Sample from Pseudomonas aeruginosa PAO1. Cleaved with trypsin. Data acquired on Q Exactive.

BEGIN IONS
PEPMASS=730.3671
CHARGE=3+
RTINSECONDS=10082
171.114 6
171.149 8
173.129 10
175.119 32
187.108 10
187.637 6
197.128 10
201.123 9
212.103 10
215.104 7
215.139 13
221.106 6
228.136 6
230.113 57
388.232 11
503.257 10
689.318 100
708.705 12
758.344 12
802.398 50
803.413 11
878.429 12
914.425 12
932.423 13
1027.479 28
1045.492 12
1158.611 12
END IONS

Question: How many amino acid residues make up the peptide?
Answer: 19 amino acid residues.

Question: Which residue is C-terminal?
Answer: Arginine (R)

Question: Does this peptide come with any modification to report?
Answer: None to report.

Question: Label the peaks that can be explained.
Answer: 175.12: y1 +R, 388.23: y3 +VN, 503.26: y4 +D, 689.32: y6 +GE, 802.40: y7 +L, 201.12: b2 +SL, 758.34: b6, 932.42: b8 +SS, 1045.49: b9 +I, 1027.48: b9-H2O, 173.13: a2, 171.11: int. LG, 187.11: int. DV-CO, 197.13: int. LT-H2O, 212.10: int. TQ-H2O, 215.10: int. DV, 215.14: int. LT, 230.11: int. TQ

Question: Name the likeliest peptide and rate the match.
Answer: SLEQHYSSILTQLGEDVNR - very strong, 99%

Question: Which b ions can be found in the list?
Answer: b2, b6, b8 and b9.

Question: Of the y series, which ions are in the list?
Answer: y1, y3, y4, y6 and y7.